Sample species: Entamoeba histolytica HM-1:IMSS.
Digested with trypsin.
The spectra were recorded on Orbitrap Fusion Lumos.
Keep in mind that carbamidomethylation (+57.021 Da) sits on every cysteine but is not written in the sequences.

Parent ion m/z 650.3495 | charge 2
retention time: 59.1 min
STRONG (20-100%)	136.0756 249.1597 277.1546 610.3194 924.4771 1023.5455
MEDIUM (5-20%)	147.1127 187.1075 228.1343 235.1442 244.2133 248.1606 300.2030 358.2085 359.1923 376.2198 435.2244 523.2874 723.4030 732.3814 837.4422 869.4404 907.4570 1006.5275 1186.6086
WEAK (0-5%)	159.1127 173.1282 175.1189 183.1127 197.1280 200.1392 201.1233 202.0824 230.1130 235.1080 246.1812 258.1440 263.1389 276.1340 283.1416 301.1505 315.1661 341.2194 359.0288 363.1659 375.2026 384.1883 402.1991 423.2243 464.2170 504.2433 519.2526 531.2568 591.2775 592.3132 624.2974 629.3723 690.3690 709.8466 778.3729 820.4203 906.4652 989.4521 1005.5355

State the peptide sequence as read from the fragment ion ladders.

For the precursor at m/z 650.3495 in charge state 2+, the neutral mass is 1298.684 Da.

y series | from C-terminus | start H2O + H+ (19.018):
y1 147.1127: +128.0949 = K
y2 248.1606: +101.0479 = T
y4 523.2874: +275.1268 = a gap that fits F + Q, or K + M(+15.99) (order open)
y5 610.3194: +87.0320 = S
y6 723.4030: +113.0836 = L/I
y7 837.4422: +114.0392 = N
y9 1023.5455: +186.1033 = a gap that fits S + V (order open)
y10 1186.6086: +163.0631 = Y
The whole peptide (MH+) lies 113.08 above the last y ion, matching L/I

b ions, from the N-terminus, starting at a proton (1.007):
b2 277.1546: +276.1473 = a gap that fits L/I + Y (order open)
b3 376.2198: +99.0652 = V
b ion 924.4771: +548.2573 = unidentified residues
What remains between the final b ion and the whole peptide (MH+, less water)? 357.20 = unidentified residues

From b 376.2198, y 837.4422 and the neutral mass: 87.04 = S
From b 924.4771, y 523.2874 and the neutral mass: 147.07 = F
From b 924.4771, y 248.1606 and the neutral mass: 128.06 = Q

The sequence assigned to this spectrum is IYVSNLSFQTK, and its computed mass is 1298.687 Da. Note that the steps do not separate L from I.

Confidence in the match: 0.99
Peak identities:
147.1127: y1
248.1606: y2
523.2874: y4
610.3194: y5
723.4030: y6
837.4422: y7
1023.5455: y9
1186.6086: y10
277.1546: b2
376.2198: b3
924.4771: b8
359.1923: y3-NH3
592.3132: y5-H2O
820.4203: y7-NH3
1005.5355: y9-H2O
1006.5275: y9-NH3
358.2085: b3-H2O
906.4652: b8-H2O
907.4570: b8-NH3
249.1597: a2
159.1127: VS-CO internal
173.1282: LS-CO internal
183.1127: LS-H2O internal
187.1075: VS internal
200.1392: NL-CO internal
201.1233: LS internal
202.0824: SN internal
228.1343: NL internal
230.1130: QT internal
235.1080: SF internal
235.1442: YV-CO internal
263.1389: YV internal
276.1340: FQ internal
283.1416: VSN-H2O internal
301.1505: VSN internal
315.1661: SNL internal
363.1659: SFQ internal
402.1991: SNLS internal
464.2170: YVSN internal
136.0756: Imm-Y